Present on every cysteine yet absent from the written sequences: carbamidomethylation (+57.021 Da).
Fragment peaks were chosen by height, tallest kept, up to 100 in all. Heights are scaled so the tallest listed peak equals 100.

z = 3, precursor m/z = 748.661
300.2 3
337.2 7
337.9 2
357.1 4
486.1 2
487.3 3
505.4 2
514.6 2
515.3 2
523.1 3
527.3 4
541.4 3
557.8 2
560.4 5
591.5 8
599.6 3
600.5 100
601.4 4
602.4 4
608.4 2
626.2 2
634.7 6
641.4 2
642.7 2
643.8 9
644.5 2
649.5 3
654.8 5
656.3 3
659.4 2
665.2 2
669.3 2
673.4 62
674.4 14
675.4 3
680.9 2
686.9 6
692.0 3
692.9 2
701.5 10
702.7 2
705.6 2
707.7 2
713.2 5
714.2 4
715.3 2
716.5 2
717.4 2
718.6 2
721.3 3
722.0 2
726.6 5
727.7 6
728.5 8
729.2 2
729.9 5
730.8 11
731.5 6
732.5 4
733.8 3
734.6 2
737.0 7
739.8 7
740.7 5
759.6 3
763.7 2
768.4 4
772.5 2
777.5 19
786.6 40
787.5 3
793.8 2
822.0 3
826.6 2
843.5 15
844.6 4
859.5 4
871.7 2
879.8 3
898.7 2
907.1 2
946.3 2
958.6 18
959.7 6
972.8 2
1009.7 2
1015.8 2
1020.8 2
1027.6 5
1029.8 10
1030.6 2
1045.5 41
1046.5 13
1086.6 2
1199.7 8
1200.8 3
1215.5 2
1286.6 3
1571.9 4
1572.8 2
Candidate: unidentified
Observed mass: 2242.961 Da

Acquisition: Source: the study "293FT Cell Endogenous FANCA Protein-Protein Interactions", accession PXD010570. Material from Homo sapiens was analysed. Recorded for this sample: strain: 293FT; material: cell lysate immunoprecipitate; extract: co-immunoprecipitation, in-gel tryptic digest. The fragment scans are low resolution (about ±0.5 m/z).